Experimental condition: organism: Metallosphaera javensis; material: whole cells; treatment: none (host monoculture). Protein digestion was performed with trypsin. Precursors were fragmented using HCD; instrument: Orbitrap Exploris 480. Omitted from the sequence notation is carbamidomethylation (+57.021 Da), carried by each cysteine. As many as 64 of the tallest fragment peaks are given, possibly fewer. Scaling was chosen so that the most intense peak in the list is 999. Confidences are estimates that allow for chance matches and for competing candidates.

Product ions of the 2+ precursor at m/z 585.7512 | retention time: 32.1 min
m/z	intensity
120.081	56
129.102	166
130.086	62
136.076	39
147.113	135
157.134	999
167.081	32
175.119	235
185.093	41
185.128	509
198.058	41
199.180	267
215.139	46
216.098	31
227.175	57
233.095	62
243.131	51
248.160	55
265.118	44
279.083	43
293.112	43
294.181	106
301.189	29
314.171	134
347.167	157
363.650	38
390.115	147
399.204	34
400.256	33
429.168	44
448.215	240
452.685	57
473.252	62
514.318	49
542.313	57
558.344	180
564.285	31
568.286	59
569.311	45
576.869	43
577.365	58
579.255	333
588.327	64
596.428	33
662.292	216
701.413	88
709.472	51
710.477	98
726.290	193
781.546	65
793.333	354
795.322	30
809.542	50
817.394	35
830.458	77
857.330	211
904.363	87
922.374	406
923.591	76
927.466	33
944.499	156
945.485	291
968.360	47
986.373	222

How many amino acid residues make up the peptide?
Residue count: 10.

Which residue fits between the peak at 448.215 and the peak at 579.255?
Taking the difference yields 131.040, in agreement with methionine (M), residue mass 131.040.

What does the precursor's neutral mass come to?
With 1.00728 as the proton mass, (m/z − 1.00728) × 2 = 1169.488 Da.

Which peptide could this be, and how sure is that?
ALEMM(ox)MTGDR - very high

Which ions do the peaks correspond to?
- a2, 157.134
- b2, 185.128
- y8-CH4SO, 922.374
- y7-CH4SO, 793.333
- y5, 579.255
- y4, 448.215
- y1, 175.119
- y8, 986.373
- y6-CH4SO, 662.292
- y7, 857.330
- y6, 726.290
- y3, 347.167
- b3, 314.171
- internal MT, 233.095
- y8-H2O, 968.360
- y7++, 429.168
- internal MM(ox), 279.083
- y6++, 363.650
Further peaks fit a co-eluting peptide: LINELMRPGK/2 at m/z 585.84, with y1 147.113, b2 227.175, y3 301.189, y5 588.327, y6 701.413, y7 830.458, y8 944.499